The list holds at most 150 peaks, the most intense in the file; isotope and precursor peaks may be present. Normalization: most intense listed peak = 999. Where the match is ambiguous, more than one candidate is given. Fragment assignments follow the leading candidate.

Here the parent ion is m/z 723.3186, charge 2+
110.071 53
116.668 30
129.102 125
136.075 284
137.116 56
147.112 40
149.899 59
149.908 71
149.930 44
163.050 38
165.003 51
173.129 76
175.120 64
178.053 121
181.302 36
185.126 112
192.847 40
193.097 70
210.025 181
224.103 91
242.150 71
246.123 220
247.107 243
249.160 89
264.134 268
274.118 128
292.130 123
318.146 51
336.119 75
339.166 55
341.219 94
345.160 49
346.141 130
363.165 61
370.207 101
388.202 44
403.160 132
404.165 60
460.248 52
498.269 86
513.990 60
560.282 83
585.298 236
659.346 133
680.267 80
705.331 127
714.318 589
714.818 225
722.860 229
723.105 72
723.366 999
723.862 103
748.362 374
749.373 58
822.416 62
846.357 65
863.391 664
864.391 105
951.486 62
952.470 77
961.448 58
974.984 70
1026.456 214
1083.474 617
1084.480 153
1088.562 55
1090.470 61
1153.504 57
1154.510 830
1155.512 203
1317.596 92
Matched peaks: y1 = 185.126, y2 = 242.150, y3 = 370.207, y4 = 498.269, y5 = 585.298, y6 = 748.362, y7 = 863.391, y8 = 1026.456, y9 = 1083.474, y10 = 1154.510, y11 = 1317.596, b2 = 292.130, b3 = 363.165, y7-NH3 = 846.357, b2-H2O = 274.118, b3-H2O = 345.160, b3-NH3 = 346.141, b4-NH3 = 403.160, b6-H2O = 680.267, a2 = 264.134, p-H2O++ = 714.318, internal GYD = 336.119, imm(Y) = 136.075, b4-NH3 isotope = 404.165, p-H2O++ isotope = 714.818, y7 isotope = 864.391, y9 isotope = 1084.480, y10 isotope = 1155.512
Leading candidate: QYAGYDYSQQGR(+10) - almost certain, 99%
PTMs: a heavy SILAC label on R12
Theoretical neutral mass: 1444.6247 Da
Matched intensity: 58%
Bonds covered: 11 of 11
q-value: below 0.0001
Observed mass: 1444.623 Da

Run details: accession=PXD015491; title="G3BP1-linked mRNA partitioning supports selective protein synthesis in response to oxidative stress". The sample is from Homo sapiens. Recorded for this sample: strain: PC-3; material: cells; extract: streptavidin pull-down of APEX-biotinylated proteins; silac mix: light empty-vector APEX control and heavy APEX-G3BP1. The protease here was trypsin. Fragmentation by HCD; spectra measured on Orbitrap Fusion Lumos.